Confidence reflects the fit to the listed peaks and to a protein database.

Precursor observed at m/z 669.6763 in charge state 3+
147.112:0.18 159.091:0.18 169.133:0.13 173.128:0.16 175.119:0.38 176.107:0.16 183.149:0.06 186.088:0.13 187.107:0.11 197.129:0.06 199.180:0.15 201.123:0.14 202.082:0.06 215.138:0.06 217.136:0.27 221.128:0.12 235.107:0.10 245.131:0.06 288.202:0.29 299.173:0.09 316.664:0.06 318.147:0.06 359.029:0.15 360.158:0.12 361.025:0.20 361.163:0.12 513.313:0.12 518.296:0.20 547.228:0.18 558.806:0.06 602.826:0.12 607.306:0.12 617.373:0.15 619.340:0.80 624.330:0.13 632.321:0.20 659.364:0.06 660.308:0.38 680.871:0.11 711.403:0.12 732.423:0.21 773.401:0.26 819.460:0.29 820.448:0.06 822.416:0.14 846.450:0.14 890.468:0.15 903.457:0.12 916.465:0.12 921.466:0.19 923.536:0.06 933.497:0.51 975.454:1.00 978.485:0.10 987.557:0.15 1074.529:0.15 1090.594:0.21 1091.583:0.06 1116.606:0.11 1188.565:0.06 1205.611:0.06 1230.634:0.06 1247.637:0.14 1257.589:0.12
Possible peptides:
* TREC(cam)ILSDVNSLTTELR (0.99)
Modifications: carbamidomethylation on C4; Mass error: -1.6 ppm; Intensity explained: 52%; Bonds covered: 11 of 16; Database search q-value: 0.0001; Organism: Dreissena polymorpha; Neutral mass: 2006.007 Da; Residues the ladder does not order: T1-C4, S7-D8, T14-E15
Peak identities:
m/z 173.128: internal-LS-28
m/z 175.119: y1
m/z 197.129: internal-LT-18
m/z 201.123: internal-LS
m/z 202.082: internal-NS
m/z 215.138: internal-LT
m/z 288.202: y2
m/z 518.296: y4
m/z 547.228: b4
m/z 619.340: y5
m/z 632.321: a5
m/z 660.308: b5
m/z 732.423: y6
m/z 773.401: b6
m/z 819.460: y7
m/z 916.465: y8-17
m/z 933.497: y8
m/z 975.454: b8
m/z 1074.529: b9
m/z 1188.565: b10
m/z 1257.589: b11-18

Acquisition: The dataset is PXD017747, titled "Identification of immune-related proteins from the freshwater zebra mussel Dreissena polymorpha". This one is from Dreissena polymorpha. Peptides were generated by digestion with trypsin. The instrument in this experiment was Q Exactive HF.